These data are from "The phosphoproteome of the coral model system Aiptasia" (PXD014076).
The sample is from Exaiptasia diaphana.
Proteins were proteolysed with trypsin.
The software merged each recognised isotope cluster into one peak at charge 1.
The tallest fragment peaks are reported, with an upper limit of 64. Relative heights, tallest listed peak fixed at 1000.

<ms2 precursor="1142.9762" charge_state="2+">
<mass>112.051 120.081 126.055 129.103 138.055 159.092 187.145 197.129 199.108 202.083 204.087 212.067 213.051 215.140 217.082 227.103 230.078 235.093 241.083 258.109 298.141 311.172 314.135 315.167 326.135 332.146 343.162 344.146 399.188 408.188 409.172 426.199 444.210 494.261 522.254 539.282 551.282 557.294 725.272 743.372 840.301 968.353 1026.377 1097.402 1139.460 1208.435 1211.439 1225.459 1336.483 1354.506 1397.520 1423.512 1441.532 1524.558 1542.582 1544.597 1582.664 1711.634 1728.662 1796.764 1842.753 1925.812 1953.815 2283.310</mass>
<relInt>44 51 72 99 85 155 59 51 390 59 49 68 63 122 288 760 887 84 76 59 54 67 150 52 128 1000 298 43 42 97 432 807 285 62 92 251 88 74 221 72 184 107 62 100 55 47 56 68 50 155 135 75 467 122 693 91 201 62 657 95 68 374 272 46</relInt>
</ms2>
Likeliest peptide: DNLTLWTSEQEQDNQEPES with a sodium ion in place of a proton (+21.982 Da); the site is not settled
Assignment confidence: 90%
Also possible: nothing close
Protein match: 14-3-3 domain-containing protein (A0A913XFX7)
Protein's organism: Exaiptasia diaphana
Labelled peaks: 332.15 -> y3; 230.08 -> b2; 426.20 -> b4-18; 227.10 -> internal-EP; 1542.58 -> y13; 1728.66 -> y14; 1441.53 -> y12; 199.11 -> internal-EP-28; 1925.81 -> a16; 343.16 -> b3; 217.08 -> y2-18; 444.21 -> b4; 1953.82 -> b16; 539.28 -> b5-18; 1582.66 -> b13; 840.30 -> y7; 159.09 -> immonium W; 1354.51 -> y11; 314.14 -> y3-18; 326.14 -> b3-17; 215.14 -> internal-LT; 968.35 -> y8; 1097.40 -> y9; 235.09 -> y2; 1423.51 -> y12-18; 557.29 -> b5; 743.37 -> b6; 1225.46 -> y10; 212.07 -> b2-18; 213.05 -> b2-17; 1711.63 -> y14-17; 187.15 -> internal-LT-28; 258.11 -> internal-EQ; 202.08 -> a2; 315.17 -> a3; 197.13 -> internal-LT-18; 1336.48 -> y11-18; 1208.44 -> y10-17